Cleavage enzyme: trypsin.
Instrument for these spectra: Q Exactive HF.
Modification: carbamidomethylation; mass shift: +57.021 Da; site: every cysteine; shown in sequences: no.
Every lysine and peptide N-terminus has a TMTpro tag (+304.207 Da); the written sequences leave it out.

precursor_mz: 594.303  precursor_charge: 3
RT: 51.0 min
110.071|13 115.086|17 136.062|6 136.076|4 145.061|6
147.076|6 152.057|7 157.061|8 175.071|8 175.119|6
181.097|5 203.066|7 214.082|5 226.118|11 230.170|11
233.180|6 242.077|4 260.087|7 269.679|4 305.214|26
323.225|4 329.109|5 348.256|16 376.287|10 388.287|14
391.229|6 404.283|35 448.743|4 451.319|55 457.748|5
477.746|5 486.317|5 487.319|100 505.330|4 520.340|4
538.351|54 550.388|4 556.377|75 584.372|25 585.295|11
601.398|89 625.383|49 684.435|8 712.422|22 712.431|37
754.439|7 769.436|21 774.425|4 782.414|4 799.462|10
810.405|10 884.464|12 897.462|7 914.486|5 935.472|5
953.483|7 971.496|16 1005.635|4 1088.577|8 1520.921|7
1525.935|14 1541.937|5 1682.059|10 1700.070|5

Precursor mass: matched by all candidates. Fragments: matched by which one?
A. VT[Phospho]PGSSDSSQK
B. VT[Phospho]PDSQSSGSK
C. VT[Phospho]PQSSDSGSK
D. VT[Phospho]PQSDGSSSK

VT[Phospho]PQSDGSSSK (D).

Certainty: 99%
Assignments:
| m/z | ion |
|---|---|
| 145.06 | int. GS |
| 147.08 | int. SS-CO |
| 157.06 | int. SS-H2O |
| 175.07 | int. SS |
| 203.07 | int. SD |
| 226.12 | int. PQ |
| 242.08 | int. SDG-H2O |
| 260.09 | int. SDG |
| 269.68 | y2++ |
| 305.21 | cleaved tag |
| 376.29 | a1+ |
| 404.28 | b1+ |
| 451.32 | y1+ |
| 487.32 | b2-H3PO4+ |
| 520.34 | y2-H2O+ |
| 538.35 | y2+ |
| 584.37 | b3-H3PO4+ |
| 585.30 | b2+ |
| 625.38 | y3+ |
| 712.42 | y4+ |
| 712.43 | b4-H3PO4+ |
| 769.44 | y5+ |
| 782.41 | a4+ |
| 799.46 | b5-H3PO4+ |
| 810.41 | b4+ |
| 884.46 | y6+ |
| 914.49 | b6-H3PO4+ |
| 953.48 | y7-H2O+ |
| 971.50 | y7+ |